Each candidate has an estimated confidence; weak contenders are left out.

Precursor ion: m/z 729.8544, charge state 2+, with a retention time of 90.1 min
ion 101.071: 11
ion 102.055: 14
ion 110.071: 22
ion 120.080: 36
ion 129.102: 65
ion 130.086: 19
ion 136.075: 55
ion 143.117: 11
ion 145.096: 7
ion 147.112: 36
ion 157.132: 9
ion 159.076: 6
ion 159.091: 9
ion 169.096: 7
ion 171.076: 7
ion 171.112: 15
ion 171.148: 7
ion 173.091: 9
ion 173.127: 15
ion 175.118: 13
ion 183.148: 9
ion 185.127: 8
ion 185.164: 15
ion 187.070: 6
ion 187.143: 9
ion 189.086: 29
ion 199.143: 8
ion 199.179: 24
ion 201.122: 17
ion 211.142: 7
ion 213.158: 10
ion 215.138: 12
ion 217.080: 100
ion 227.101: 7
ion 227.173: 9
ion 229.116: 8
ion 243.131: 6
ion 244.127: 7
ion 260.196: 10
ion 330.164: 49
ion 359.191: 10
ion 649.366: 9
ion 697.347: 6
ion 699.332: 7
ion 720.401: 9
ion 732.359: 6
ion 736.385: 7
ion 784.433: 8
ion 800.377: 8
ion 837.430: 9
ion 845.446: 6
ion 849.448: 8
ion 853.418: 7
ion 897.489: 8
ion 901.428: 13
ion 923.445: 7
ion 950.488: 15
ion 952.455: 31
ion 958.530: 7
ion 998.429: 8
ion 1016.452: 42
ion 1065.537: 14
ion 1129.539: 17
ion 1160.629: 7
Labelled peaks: immonium E at 102.055; y1-H2O at 129.102; y1-NH3 at 130.086; immonium Y at 136.075; y1 at 147.112; a2 at 189.086; b2 at 217.080; y2 at 260.196; b3 at 330.164; y5 at 699.332; y6-CH4SO at 736.385; y6 at 800.377; y7-CH4SO at 837.430; y7 at 901.428; y8-CH4SO at 952.455; y8 at 1016.452; y9-CH4SO at 1065.537; y9 at 1129.539
Ranking:
* SELIDTTEM(+15.99)YLK | firm
Modifications: oxidation on M9
Molecular formula: C63H103N13O24S
Calculated monoisotopic mass: 1457.6960 Da
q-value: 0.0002
Order not shown by the fragments: S1-E2, E8-Y10

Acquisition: The sample: organism: Homo sapiens; material: dental calculus (archaeological). The protease used was trypsin. The spectra come from Q Exactive Plus, and fragmentation was by HCD.